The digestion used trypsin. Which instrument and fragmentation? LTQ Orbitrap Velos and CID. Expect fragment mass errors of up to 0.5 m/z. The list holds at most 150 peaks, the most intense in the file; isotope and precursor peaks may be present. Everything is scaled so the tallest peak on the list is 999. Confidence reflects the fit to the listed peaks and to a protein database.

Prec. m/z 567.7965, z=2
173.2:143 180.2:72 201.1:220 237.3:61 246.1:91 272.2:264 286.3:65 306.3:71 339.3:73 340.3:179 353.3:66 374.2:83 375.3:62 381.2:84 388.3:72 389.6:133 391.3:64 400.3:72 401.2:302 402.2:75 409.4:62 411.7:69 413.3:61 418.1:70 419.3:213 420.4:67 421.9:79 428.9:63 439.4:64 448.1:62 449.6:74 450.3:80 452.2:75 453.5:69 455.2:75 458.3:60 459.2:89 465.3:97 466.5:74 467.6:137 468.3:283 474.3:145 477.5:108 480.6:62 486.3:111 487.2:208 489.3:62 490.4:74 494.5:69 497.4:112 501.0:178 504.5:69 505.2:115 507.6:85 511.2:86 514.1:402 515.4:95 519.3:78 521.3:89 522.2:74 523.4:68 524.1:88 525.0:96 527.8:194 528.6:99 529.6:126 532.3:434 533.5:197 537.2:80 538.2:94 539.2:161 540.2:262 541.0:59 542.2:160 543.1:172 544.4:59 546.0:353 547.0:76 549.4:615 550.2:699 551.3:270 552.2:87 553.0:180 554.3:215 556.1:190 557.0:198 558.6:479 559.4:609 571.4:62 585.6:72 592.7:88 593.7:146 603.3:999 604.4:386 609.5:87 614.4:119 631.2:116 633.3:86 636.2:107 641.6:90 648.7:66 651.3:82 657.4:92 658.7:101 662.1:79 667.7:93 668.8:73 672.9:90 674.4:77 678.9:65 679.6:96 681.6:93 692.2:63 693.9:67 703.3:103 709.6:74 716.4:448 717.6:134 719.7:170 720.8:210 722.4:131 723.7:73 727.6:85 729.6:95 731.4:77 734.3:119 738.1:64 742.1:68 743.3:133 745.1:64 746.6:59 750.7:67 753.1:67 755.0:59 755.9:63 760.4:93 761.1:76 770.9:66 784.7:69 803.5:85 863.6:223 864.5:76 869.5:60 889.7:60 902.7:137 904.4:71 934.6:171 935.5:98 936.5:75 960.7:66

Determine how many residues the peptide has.
Number of residues: 10.

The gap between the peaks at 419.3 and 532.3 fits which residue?
Observed 113.0, residue mass 113.1, matched to leucine or isoleucine (L/I).

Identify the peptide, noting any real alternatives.
SIAFLGQNER
Certainty: firm

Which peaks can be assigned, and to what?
{"603.3": "y(5)", "716.4": "y(6)", "934.6": "y(8)", "201.1": "b(2)", "272.2": "b(3)", "419.3": "b(4)", "532.3": "b(5)", "571.4": "b(6)-H2O", "173.2": "a(2)", "391.3": "a(4)", "401.2": "b(4)-H2O or y(3)-NH3", "558.6": "precursor-H2O^2+", "420.4": "b(4) M+1", "533.5": "b(5) M+1", "604.4": "y(5) M+1", "717.6": "y(6) M+1", "935.5": "y(8) M+1"}

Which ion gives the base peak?
m/z 603.3 is identified as y(5), representing the last 5 residues (GQNER), charge 1+.

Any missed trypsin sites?
Zero.